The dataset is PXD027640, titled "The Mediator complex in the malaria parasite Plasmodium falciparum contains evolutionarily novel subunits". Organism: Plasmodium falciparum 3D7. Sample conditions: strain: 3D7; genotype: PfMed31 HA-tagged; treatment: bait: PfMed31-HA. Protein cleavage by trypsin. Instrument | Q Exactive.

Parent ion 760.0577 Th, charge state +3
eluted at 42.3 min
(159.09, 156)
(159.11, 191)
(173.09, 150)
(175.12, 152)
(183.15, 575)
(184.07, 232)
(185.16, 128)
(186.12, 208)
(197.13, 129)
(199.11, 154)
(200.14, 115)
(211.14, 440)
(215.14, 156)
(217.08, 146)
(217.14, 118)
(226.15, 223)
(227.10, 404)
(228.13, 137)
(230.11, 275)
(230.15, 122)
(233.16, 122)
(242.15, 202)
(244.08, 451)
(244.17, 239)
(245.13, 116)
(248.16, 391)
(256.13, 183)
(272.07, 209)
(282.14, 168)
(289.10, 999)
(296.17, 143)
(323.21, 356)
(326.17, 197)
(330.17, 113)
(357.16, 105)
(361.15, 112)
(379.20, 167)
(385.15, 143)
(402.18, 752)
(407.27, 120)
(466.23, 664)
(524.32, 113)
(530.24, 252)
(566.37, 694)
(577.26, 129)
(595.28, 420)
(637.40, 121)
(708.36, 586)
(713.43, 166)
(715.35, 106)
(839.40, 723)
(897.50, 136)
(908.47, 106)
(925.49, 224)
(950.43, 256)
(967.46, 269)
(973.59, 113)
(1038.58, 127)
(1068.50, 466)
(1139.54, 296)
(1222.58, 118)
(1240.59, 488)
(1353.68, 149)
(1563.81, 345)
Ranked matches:
1. C(+71.04)NLQGKPIITATQMLESMTK (prob. 0.75)
Precursor neutral mass: 2277.151 Da
Assigned peaks: 173.09 (int. TA), 183.15 (int. PI-CO), 186.12 (int. GK), 197.13 (int. IT-H2O), 200.14 (int. NL-CO), 211.14 (int. PI), 215.14 (int. IT), 217.08 (int. ES), 217.14 (int. ML-CO), 226.15 (int. KP), 228.13 (int. NL), 230.11 (int. TQ), 230.15 (y2-H2O), 242.15 (int. LQ), 245.13 (int. ML), 248.16 (y2), 272.07 (b2-NH3), 289.10 (b2), 330.17 (int. LES), 361.15 (int. TQM), 379.20 (y3), 385.15 (b3-NH3), 402.18 (b3), 466.23 (y4), 530.24 (b4), 577.26 (y5-H2O), 595.28 (y5), 708.36 (y6), 715.35 (b6), 839.40 (y7), 897.50 (a8), 908.47 (b8-NH3), 925.49 (b8), 950.43 (y8-NH3), 967.46 (y8), 1038.58 (b9), 1068.50 (y9), 1139.54 (y10), 1222.58 (y11-H2O), 1240.59 (y11), 1353.68 (y12), 1563.81 (y14)